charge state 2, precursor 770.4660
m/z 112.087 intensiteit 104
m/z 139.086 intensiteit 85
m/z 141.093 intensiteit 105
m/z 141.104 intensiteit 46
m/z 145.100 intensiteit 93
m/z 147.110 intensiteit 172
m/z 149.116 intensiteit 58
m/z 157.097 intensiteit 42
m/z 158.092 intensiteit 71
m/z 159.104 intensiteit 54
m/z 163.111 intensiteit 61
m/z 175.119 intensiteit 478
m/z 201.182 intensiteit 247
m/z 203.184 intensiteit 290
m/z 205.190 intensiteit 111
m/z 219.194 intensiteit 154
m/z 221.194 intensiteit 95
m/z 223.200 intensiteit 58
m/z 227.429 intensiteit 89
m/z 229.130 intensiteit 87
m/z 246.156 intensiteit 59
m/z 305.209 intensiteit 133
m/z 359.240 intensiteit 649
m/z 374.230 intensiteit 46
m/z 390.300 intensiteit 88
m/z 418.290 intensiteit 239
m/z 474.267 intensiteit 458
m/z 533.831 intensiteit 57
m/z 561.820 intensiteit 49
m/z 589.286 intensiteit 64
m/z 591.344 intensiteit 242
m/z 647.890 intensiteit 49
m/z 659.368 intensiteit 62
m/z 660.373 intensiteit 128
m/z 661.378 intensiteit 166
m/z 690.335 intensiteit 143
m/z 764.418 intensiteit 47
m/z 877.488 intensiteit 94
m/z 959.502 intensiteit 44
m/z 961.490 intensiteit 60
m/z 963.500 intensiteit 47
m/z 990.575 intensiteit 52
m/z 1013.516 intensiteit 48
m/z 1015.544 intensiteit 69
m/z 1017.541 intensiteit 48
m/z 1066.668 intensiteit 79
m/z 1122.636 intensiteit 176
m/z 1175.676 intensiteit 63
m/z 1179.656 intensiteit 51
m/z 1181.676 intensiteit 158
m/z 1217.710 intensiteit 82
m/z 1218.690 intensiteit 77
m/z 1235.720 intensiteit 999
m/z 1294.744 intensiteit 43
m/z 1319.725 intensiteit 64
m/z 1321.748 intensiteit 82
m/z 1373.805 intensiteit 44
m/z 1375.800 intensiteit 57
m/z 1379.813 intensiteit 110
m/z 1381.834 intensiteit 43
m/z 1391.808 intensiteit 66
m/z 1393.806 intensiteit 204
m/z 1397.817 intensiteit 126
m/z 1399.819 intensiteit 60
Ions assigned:
* 175.12 = y1
* 246.16 = y2
* 359.24 = y3
* 474.27 = y4
* 589.29 = y5
* 690.34 = y6
* 1122.64 = y7
* 561.82 = y7^2
* 418.29 = b1
* 1066.67 = b4
* 533.83 = b4^2
* 1181.68 = b5
* 591.34 = b5^2
* 647.89 = b6^2
* 158.09 = y1-17
* 229.13 = y2-17
* 390.30 = a1
* 112.09 = imm R-17
* 305.21 = intact tag
Possible identities:
* [iTRAQ8plex]-LK[iTRAQ8plex]TDDIAR [very strong, 99%]
Mods: an iTRAQ 8-plex tag on the N-terminus and an iTRAQ 8-plex tag on K2
Monoisotopic mass: 1538.9242 Da
Error: -4.4 ppm
Bond coverage: 7 of 7
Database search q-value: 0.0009
Precursor neutral mass: 1538.917 Da

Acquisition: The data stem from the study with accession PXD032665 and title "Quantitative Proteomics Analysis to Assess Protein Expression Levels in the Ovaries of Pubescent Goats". organism=Capra hircus. Conditions of this sample: strain: Anhui white goat; material: ovary; itraq mix: prepubertal and pubertal ovaries. Enzyme: trypsin. The instrument was Q Exactive HF.